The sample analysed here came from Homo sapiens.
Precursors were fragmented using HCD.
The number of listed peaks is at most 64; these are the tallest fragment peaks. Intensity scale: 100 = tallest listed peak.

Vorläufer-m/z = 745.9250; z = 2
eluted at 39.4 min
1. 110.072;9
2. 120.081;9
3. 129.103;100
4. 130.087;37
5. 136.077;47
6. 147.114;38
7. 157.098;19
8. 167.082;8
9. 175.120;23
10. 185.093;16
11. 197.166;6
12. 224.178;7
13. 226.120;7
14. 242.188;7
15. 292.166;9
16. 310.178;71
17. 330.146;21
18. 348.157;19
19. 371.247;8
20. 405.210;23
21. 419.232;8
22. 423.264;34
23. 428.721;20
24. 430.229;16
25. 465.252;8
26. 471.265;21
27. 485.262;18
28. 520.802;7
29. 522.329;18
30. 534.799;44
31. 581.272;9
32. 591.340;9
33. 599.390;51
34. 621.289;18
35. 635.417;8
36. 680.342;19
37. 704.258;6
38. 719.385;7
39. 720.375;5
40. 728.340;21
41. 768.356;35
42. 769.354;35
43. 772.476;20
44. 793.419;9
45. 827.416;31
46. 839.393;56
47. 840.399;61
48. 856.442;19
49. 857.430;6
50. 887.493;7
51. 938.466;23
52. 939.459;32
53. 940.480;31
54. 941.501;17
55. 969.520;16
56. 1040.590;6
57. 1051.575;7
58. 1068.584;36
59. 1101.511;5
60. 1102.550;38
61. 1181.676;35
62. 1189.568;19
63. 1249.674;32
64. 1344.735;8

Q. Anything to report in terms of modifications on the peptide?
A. None.

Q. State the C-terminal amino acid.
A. Lysine (K)

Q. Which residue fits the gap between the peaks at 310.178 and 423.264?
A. gap=113.086; residue=leucine or isoleucine (L/I); residue mass=113.084

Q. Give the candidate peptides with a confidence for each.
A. KLFSQDHLVIYK 99%

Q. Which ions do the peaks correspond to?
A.
ion	m/z
y1-H2O	129.103
y2	310.178
imm Y	136.077
b9++	534.799
y1	147.114
y1-NH3	130.087
b9	1068.584
b10	1181.676
y3	423.264
y10	1249.674
b7++	428.721
y6	772.476
b7	856.442
y4	522.329
b8++	485.262
b8	969.520
y2-H2O	292.166
imm F	120.081
imm H	110.072
b10++	591.340
b3-H2O	371.247
y5	635.417
b11	1344.735
internal DHLV	465.252
b2	242.188
b6	719.385
b2-H2O	224.178
b9-NH3	1051.575
a9	1040.590

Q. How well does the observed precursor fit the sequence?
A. The calculated value is m/z 745.9219, and the resulting error is +4.1 ppm.

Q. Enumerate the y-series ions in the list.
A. y1, y2, y3, y4, y5, y6 and y10.